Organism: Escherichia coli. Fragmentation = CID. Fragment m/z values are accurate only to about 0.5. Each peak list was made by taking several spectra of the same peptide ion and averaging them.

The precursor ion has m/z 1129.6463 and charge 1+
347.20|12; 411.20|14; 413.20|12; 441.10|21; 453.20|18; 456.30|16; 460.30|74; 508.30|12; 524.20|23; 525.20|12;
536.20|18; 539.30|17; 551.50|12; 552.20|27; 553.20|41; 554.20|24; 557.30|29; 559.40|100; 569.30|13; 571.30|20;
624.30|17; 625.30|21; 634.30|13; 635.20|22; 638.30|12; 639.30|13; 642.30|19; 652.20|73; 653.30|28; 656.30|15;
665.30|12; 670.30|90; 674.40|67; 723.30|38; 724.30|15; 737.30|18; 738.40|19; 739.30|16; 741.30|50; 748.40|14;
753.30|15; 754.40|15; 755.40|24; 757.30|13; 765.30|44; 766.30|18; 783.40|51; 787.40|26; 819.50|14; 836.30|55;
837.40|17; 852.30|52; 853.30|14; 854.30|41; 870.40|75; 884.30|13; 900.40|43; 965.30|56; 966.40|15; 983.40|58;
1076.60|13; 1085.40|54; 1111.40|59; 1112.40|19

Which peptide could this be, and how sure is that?
  TQLIDVIAEK | 0.99

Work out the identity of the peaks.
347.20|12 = y3+; 411.20|14 = ?; 413.20|12 = ?; 441.10|21 = ?; 453.20|18 = ?; 456.30|16 = b4+; 460.30|74 = y4+; 508.30|12 = ?; 524.20|23 = ?; 525.20|12 = ?;
536.20|18 = ?; 539.30|17 = ?; 551.50|12 = ?; 552.20|27 = ?; 553.20|41 = b5-H2O+; 554.20|24 = ?; 557.30|29 = ?; 559.40|100 = y5+; 569.30|13 = ?; 571.30|20 = b5+;
624.30|17 = ?; 625.30|21 = ?; 634.30|13 = ?; 635.20|22 = ?; 638.30|12 = ?; 639.30|13 = ?; 642.30|19 = a6+; 652.20|73 = b6-H2O+; 653.30|28 = b6-H2O+ isotope; 656.30|15 = y6-H2O+;
665.30|12 = ?; 670.30|90 = b6+; 674.40|67 = y6+; 723.30|38 = ?; 724.30|15 = ?; 737.30|18 = ?; 738.40|19 = ?; 739.30|16 = ?; 741.30|50 = ?; 748.40|14 = ?;
753.30|15 = ?; 754.40|15 = ?; 755.40|24 = a7+; 757.30|13 = ?; 765.30|44 = b7-H2O+; 766.30|18 = b7-H2O+ isotope; 783.40|51 = b7+; 787.40|26 = y7+; 819.50|14 = ?; 836.30|55 = b8-H2O+;
837.40|17 = b8-H2O+ isotope; 852.30|52 = ?; 853.30|14 = ?; 854.30|41 = b8+; 870.40|75 = ?; 884.30|13 = ?; 900.40|43 = y8+; 965.30|56 = b9-H2O+; 966.40|15 = b9-H2O+ isotope; 983.40|58 = b9+;
1076.60|13 = ?; 1085.40|54 = ?; 1111.40|59 = ?; 1112.40|19 = ?